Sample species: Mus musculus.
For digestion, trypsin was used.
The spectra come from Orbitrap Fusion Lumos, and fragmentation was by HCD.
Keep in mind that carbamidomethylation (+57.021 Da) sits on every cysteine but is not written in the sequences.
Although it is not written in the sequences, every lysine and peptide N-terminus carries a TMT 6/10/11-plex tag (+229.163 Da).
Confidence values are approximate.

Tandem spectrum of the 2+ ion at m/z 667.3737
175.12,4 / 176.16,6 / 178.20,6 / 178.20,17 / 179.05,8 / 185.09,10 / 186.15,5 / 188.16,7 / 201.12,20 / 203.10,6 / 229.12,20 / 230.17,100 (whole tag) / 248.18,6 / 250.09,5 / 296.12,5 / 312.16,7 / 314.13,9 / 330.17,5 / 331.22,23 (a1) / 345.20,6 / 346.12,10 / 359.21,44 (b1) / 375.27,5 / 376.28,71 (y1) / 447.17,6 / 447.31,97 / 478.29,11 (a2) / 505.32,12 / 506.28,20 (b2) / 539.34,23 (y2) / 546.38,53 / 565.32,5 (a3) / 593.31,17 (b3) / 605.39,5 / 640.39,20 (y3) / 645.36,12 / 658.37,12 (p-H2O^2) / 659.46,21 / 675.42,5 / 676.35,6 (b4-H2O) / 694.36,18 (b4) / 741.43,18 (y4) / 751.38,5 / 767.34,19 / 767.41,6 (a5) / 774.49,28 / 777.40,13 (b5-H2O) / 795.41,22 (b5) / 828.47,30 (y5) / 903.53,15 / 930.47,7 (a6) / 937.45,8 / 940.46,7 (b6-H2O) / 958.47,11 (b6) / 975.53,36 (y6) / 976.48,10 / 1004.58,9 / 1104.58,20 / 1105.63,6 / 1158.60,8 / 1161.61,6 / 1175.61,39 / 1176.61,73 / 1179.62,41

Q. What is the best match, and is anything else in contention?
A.
- EFSTTYK	0.99

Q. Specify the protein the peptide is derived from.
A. Spectrin alpha chain, erythrocytic 1 (Spta1, P08032), residues 2271 to 2277.

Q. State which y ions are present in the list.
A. y1, y2, y3, y4, y5 and y6.

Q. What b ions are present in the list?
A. b1, b2, b3, b4, b5 and b6.

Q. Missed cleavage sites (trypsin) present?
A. There are none.